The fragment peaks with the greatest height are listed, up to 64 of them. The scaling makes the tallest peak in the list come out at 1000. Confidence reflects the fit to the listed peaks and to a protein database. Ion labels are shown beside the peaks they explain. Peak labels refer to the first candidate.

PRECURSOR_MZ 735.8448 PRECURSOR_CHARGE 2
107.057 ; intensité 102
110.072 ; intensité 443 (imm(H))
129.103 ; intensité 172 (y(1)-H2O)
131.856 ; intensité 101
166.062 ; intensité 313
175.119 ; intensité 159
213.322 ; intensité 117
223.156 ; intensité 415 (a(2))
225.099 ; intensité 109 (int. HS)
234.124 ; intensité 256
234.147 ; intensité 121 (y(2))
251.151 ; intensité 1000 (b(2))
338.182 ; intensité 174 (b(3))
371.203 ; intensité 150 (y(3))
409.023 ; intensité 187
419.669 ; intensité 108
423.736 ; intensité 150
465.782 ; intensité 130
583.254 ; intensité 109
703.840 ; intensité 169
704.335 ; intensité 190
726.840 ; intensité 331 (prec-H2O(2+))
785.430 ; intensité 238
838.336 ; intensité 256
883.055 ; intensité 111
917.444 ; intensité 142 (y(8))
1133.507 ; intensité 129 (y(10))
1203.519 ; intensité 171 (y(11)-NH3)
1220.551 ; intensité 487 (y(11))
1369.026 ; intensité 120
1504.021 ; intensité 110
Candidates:
#1 LHSSEASHNHHSK (very likely, 90%)
Modified residues: none
Chemical formula: C60H91N23O21
Monoisotopic mass: 1469.6760 Da
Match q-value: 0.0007
Protein match: Cyclin-T2 (Ccnt2, Q7TQK0)
Taxon: Mus musculus
Observed mass: 1469.675 Da
Residues the ladder does not order: L1-H2, S4-E5, A6-H10, S12-K13

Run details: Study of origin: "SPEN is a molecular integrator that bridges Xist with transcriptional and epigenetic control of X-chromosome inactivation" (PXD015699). Species: Mus musculus. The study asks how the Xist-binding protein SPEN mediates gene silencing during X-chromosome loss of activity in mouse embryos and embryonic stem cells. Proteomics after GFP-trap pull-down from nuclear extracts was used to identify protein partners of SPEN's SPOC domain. Proteolysis: trypsin. The mass spectrometer used was Q Exactive HF-X, with HCD as the fragmentation method.